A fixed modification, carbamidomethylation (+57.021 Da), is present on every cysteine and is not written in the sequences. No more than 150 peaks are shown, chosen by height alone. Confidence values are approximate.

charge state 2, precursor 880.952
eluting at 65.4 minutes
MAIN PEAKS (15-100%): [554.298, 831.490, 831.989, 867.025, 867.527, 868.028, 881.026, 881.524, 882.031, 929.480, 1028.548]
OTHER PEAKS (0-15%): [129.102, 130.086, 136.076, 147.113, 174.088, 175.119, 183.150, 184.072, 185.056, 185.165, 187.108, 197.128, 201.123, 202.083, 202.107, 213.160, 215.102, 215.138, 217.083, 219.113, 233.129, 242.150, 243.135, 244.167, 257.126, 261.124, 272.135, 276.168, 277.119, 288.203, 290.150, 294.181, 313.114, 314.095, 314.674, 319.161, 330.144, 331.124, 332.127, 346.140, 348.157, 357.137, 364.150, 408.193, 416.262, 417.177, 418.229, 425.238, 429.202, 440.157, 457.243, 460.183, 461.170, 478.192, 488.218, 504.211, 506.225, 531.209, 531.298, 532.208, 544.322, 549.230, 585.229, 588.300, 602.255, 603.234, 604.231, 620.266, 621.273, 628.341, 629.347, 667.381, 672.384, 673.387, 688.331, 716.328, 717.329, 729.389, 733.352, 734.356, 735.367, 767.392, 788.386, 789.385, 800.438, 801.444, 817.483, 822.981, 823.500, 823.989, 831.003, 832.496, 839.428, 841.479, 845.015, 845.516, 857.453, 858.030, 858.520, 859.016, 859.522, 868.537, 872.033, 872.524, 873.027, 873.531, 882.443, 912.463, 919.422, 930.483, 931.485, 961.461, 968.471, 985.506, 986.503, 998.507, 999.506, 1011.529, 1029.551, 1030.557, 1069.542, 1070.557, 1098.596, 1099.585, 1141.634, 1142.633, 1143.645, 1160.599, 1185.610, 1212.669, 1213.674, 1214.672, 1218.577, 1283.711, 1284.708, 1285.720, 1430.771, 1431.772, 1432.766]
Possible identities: {"NSEFAALVEQQQQLR": "99%"}
PTMs: none; Neutral mass: 1759.889 Da
Ion assignments:
929.48 y7
1028.55 y8
1141.63 y9
202.08 b2
1212.67 y10
331.12 b3
1029.55 y8 isotope
175.12 y1
930.48 y7 isotope
1283.71 y11
800.44 y6
1142.63 y9 isotope
1213.67 y10 isotope
1284.71 y11 isotope
603.23 b6-17
620.27 b6
313.11 b3-18
1430.77 y12
672.38 y5
544.32 y4
1431.77 y12 isotope
478.19 b4
733.35 b7
716.33 b7-17
416.26 y3
288.20 y2
801.44 y6 isotope
1030.56 y8 2nd isotope
549.23 b5
602.26 b6-18
532.21 b5-17
1214.67 y10 2nd isotope
912.46 y7-17
931.49 y7 2nd isotope
364.15 int. SEF
184.07 b2-18
1143.65 y9 2nd isotope
290.15 int. FAA
330.14 int. EFA-18
1285.72 y11 2nd isotope
185.06 b2-17
174.09 a2
314.10 b3-17
961.46 b9
1011.53 y8-17
461.17 b4-17
332.13 b3 isotope
673.39 y5 isotope
734.36 b7 isotope
460.18 b4-18
348.16 int. EFA
621.27 b6 isotope
1432.77 y12 2nd isotope
717.33 b7-17 isotope
346.14 int. SEF-18

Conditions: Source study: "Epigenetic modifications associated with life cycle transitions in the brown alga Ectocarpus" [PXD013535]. The analysed material came from Ectocarpus siliculosus. Recorded for this sample: strain: Ec32; material: histones from isolated nuclei; extract: acid-extracted histones, SDS-PAGE gel band, protease digest. The proteins were cleaved with trypsin. Instrument: Q Exactive HF-X, HCD.